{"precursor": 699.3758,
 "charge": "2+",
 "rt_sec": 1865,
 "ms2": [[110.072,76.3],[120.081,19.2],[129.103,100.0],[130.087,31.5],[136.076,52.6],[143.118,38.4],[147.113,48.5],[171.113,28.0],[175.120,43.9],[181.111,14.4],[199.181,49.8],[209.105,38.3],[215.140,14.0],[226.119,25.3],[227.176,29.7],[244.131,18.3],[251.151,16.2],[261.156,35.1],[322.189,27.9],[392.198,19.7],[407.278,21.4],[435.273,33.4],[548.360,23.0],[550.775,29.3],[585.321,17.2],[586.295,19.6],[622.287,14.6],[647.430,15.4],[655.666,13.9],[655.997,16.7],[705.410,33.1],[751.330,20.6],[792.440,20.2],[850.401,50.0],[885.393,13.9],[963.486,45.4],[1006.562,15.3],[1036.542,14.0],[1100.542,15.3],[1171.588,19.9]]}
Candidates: {"LIAHLVETEMNK": "50%", "LLAHLVETEMNK": "50%"}
The sequence fits with Ile and with Leu.
Labelled peaks (first sequence):
immonium H 110.072
y1-H2O 129.103
y1-NH3 130.087
y1 147.113
internal AH-CO 181.111
a2 199.181
internal AH 209.105
b2 227.176
y2-NH3 244.131
internal HL 251.151
y2 261.156
internal IAH 322.189
y3 392.198
a4 407.278
b4 435.273
b5 548.360
y9²⁺ 550.775
y10²⁺ 586.295
y5 622.287
b6 647.430
y6 751.330
y7 850.401
y8 963.486
b9 1006.562
y9 1100.542
y10 1171.588

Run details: The protease here was trypsin. The spectra were recorded with HCD fragmentation.